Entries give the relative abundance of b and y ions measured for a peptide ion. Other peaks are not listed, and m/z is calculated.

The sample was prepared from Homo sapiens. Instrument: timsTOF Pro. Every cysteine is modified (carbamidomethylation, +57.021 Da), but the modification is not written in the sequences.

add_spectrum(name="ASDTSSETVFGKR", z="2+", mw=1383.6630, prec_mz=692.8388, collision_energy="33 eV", peak_list={360.235: (100, "y(3)+"), 507.304: (69, "y(4)+"), 549.215: (35, "b(6)+"), 707.420: (55, "y(6)+"), 836.462: (53, "y(7)+"), 923.495: (75, "y(8)+"), 1010.527: (24, "y(9)+"), 1111.574: (72, "y(10)+"), 1226.601: (40, "y(11)+")})

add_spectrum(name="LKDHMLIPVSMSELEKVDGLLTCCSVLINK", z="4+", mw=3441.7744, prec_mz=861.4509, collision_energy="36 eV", peak_list={261.156: (18, "y(2)+"), 426.244: (41, "b(7)++"), 487.324: (100, "y(4)+"), 494.272: (91, "b(4)+"), 497.246: (71, "y(8)++"), 524.305: (62, "b(9)++"), 567.821: (39, "b(10)++"), 633.341: (77, "b(11)++"), 833.455: (73, "y(7)+"), 993.486: (41, "y(8)+"), 1094.533: (36, "y(9)+"), 1118.589: (84, "b(20)++")})

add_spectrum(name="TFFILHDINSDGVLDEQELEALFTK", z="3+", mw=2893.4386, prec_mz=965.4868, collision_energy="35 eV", peak_list={395.229: (10, "y(3)+"), 396.192: (59, "b(3)+"), 508.313: (55, "y(4)+"), 509.276: (32, "b(4)+"), 579.350: (66, "y(5)+"), 594.806: (100, "b(10)++"), 604.314: (30, "y(10)++"), 661.827: (30, "y(11)++"), 680.830: (51, "b(12)++"), 708.393: (40, "y(6)+"), 718.369: (53, "y(12)++"), 730.364: (54, "b(13)++"), 786.906: (22, "b(14)++"), 821.477: (18, "y(7)+"), 853.928: (47, "y(15)++"), 897.444: (42, "y(16)++"), 908.941: (56, "b(16)++"), 950.519: (47, "y(8)+"), 987.530: (53, "b(8)+"), 1037.492: (24, "b(18)++"), 1078.578: (50, "y(9)+"), 1094.034: (60, "b(19)++"), 1101.573: (49, "b(9)+"), 1158.555: (32, "b(20)++"), 1188.605: (10, "b(10)+"), 1194.074: (54, "b(21)++"), 1207.620: (9, "y(10)+"), 1250.616: (30, "b(22)++"), 1303.632: (48, "b(11)+"), 1322.647: (49, "y(11)+"), 1323.668: (56, "y(23)++"), 1360.653: (18, "b(12)+"), 1435.731: (56, "y(12)+"), 1459.722: (9, "b(13)+"), 1572.806: (34, "b(14)+"), 1687.833: (17, "b(15)+")})